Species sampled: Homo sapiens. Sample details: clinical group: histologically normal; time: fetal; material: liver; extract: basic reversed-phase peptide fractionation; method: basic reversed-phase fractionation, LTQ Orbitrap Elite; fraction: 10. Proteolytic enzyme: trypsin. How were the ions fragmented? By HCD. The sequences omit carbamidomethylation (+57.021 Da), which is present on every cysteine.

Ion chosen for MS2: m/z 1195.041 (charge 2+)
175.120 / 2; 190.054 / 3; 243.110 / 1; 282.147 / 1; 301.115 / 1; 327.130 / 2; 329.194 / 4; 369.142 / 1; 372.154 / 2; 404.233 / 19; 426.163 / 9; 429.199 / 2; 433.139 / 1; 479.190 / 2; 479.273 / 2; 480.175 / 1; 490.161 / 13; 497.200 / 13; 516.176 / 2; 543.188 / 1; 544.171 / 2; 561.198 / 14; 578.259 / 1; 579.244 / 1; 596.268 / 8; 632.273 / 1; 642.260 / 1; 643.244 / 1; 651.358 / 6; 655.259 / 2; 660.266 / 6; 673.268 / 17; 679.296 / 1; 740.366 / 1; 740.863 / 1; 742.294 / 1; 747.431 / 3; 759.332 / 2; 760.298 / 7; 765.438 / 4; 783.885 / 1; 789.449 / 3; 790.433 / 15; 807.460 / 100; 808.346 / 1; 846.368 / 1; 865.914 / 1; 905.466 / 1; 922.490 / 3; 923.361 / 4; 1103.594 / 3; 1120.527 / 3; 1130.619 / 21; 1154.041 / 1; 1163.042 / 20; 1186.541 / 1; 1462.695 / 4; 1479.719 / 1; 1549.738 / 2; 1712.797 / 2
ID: (ac)-M(ox)ENGAVYSPTTEEDPGPARGPR
Confidence in the match: confident, 99%
Modified residues: acetylation on the N-terminus and oxidation on M1; Explained intensity: 74%; Organism: Homo sapiens
Assignments: 175.120 -> y1 | 190.054 -> b1 | 243.110 -> int NGA | 301.115 -> int ENG | 329.194 -> y3 | 369.142 -> b3-CH4SO | 372.154 -> int ENGA | 426.163 -> b4-CH4SO | 429.199 -> int PTTE | 433.139 -> b3 | 479.273 -> int PGPAR | 490.161 -> b4 | 497.200 -> b5-CH4SO | 543.188 -> b5-H2O | 544.171 -> b5-NH3 | 561.198 -> b5 | 596.268 -> b6-CH4SO | 632.273 -> a6 | 642.260 -> b6-H2O | 643.244 -> b6-NH3 | 660.266 -> b6 | 673.268 -> int PTTEED | 740.366 -> y14^2 | 740.863 -> y14^2 13C | 759.332 -> b7-CH4SO | 783.885 -> y15^2 | 790.433 -> y8-NH3 | 807.460 -> y8 | 846.368 -> b8-CH4SO | 905.466 -> y9-NH3 | 922.490 -> y9 | 1163.042 -> prec-CH4SO^2 | 1186.541 -> prec-NH3^2 | 1462.695 -> y14-NH3 | 1479.719 -> y14 | 1549.738 -> y15-NH3 | 1712.797 -> y16-NH3